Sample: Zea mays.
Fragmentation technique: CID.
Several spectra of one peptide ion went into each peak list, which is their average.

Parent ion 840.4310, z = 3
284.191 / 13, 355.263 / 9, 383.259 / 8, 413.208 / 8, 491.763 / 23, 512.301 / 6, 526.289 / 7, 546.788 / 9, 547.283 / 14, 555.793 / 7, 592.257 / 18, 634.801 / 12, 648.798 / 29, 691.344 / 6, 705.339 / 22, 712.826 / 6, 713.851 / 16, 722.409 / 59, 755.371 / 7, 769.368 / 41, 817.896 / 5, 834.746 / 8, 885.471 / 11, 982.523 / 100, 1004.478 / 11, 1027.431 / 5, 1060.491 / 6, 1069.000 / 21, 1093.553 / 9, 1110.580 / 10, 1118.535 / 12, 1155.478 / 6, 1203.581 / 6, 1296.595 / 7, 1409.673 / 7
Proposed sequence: LGLVEC(+57.02)MNHELLQPYPVLHEK
P(correct): 99%
Could also be: none in contention
Modified residues: carbamidomethylation on C6
Formula: C113H179N29O32S2
Theoretical neutral mass: 2518.2712 Da
Explained intensity: 89%
Stretches of unproven order: G2-L3, C6-E10, P16-V17, H19-K21
Annotated peaks: 413.208 (y3), 526.289 (y4), 722.409 (y6), 885.471 (y7), 982.523 (y8), 491.763 (y8²⁺), 1110.580 (y9), 555.793 (y9²⁺), 1004.478 (y16²⁺), 1069.000 (y17²⁺), 1118.535 (y18²⁺), 1203.581 (y20²⁺), 284.191 (b3), 383.259 (b4), 512.301 (b5), 592.257 (b10²⁺), 1296.595 (b11), 648.798 (b11²⁺), 1409.673 (b12), 705.339 (b12²⁺), 769.368 (b13²⁺), 817.896 (b14²⁺), 1093.553 (y9-NH3), 546.788 (y9-H2O²⁺), 547.283 (y9-NH3²⁺), 1060.491 (y17-NH3²⁺), 355.263 (a4), 834.746 (parent-NH3³⁺)